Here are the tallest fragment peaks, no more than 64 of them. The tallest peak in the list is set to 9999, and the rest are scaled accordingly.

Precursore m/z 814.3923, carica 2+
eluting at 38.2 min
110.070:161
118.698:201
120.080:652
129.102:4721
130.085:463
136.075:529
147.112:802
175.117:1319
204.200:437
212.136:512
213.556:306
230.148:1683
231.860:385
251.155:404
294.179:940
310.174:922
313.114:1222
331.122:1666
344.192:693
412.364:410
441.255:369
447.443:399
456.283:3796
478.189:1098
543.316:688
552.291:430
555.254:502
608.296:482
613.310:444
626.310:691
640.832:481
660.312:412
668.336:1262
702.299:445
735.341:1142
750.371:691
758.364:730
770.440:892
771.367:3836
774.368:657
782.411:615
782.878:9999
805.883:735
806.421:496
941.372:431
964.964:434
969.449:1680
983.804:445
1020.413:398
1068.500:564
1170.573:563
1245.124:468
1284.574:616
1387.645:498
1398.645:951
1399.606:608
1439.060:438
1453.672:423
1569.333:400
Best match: TKNDTVWDLNMYK
Conf.: 0.99
Modified residues: none
Monoisotopic mass: 1626.7712 Da
Intensity explained: 33%
Backbone bonds with an ion: 8 of 12
Residues the ladder does not order: T1-K2, D4-T5, W7-D8, N10-M11
Peak assignments: y1+ +K (147.112); y2+ +Y (310.174); y4+ +NM (555.254); y5+ +L (668.336); y7+ +WD (969.449); y8+ +V (1068.500); y10+ +DT (1284.574); y11+ +N (1398.645); b2+ +TK (230.148); b3+ +N (344.192); y1-H2O+ (129.102); y1-NH3+ (130.085); b2-H2O+ (212.136); parent-NH3++ (805.883); int(NDT-H2O) (313.114); int(NDT) (331.122); imm(Y) (136.075)

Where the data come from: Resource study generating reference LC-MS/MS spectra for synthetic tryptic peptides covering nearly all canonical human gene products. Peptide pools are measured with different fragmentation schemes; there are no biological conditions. Sample details: run type: standard. Precursors were fragmented using HCD. The peptides are synthetic standards.